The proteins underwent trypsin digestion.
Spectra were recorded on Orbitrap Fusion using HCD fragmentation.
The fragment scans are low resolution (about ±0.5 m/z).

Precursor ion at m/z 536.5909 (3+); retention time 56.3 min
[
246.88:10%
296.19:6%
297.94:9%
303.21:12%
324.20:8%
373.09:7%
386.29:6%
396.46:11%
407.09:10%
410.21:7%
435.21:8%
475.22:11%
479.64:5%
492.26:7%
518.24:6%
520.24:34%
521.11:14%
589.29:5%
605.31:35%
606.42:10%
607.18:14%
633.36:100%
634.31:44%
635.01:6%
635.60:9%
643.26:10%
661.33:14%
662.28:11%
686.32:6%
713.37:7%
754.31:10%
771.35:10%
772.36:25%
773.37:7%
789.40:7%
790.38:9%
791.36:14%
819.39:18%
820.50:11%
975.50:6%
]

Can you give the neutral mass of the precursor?
Neutral mass = 3 × (m/z − 1.00728) = 1606.751 Da.

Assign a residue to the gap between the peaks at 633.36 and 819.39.
For a gap of 186.03, the match is tryptophan (W), with residue mass 186.08.

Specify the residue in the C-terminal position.
Phenylalanine (F).

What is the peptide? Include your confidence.
SREFLWQEGHTAF (very strong)

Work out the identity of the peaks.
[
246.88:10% ?
296.19:6% ?
297.94:9% ?
303.21:12% ?
324.20:8% ?
373.09:7% b3
386.29:6% y7-H2O(2+)
396.46:11% ?
407.09:10% ?
410.21:7% b6(2+)
435.21:8% ?
475.22:11% y4
479.64:5% ?
492.26:7% a4
518.24:6% ?
520.24:34% b4
521.11:14% b4 isotope
589.29:5% ?
605.31:35% a5
606.42:10% ?
607.18:14% ?
633.36:100% b5
634.31:44% b5 isotope
635.01:6% ?
635.60:9% b10(2+)
643.26:10% y6-H2O
661.33:14% y6
662.28:11% ?
686.32:6% b11(2+)
713.37:7% ?
754.31:10% ?
771.35:10% y7-H2O
772.36:25% y7-NH3
773.37:7% y7-NH3 isotope
789.40:7% y7
790.38:9% ?
791.36:14% ?
819.39:18% b6
820.50:11% b6 isotope
975.50:6% y8
]

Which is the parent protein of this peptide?
Proline--tRNA ligase, cytoplasmic (At3g62120, Q9M1R2), residues 197 to 209; it is shared, with other genes numbering 3.

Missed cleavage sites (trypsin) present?
Missed cleavages: 1; C-terminal to R2.

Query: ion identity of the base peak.
The peak at m/z 633.36 is the ion b5, which here means the first 5 residues (SREFL), charge 1+.

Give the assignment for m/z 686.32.
m/z 686.32 is b11(2+): the first 11 residues (SREFLWQEGHT), charge 2+.